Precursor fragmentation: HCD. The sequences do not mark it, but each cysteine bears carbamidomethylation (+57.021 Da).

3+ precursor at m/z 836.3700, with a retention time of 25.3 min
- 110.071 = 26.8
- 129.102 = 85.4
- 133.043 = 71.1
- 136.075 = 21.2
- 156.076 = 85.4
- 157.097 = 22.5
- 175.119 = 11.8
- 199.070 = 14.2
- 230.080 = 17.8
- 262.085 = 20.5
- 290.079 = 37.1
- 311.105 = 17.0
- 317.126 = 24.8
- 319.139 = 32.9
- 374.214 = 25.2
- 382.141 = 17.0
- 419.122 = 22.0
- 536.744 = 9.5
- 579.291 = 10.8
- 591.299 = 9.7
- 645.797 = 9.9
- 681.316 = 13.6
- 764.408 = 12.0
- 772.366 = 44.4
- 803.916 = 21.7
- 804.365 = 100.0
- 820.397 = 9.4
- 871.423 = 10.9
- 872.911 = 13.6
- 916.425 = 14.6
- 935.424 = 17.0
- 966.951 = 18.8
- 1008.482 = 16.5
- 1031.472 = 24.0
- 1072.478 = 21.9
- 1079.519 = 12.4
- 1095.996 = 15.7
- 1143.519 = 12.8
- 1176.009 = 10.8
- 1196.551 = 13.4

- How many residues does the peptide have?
  Its length is 22 residues.

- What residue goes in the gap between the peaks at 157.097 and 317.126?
  Gap 160.029: cysteine (C) with carbamidomethylation, residue mass 160.031.

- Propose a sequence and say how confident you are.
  {"GVCEETSGAYEKTDTDGKFLYH": "99%"}

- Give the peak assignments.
  imm. H = 110.071, a2 = 129.102, imm. C(cam) = 133.043, imm. Y = 136.075, y1 = 156.076, b2 = 157.097, int. CE-CO = 262.085, int. CE = 290.079, b3 = 317.126, y2 = 319.139, int. CEE = 419.122, y4 = 579.291, y6 = 764.408, y15++ = 872.911, y16++ = 916.425, y17++ = 966.951, y18++ = 1031.472, y19++ = 1095.996, y20++ = 1176.009, y10 = 1196.551

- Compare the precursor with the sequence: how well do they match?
  m/z (calc) = 836.3726; error = -3.1 ppm.

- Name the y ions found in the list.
  y1, y2, y4, y6, y10, y15, y16, y17, y18, y19 and y20.

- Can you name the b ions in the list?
  b2 and b3.

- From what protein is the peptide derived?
  Protein AMBP (AMBP, P02760), residues 89 to 110.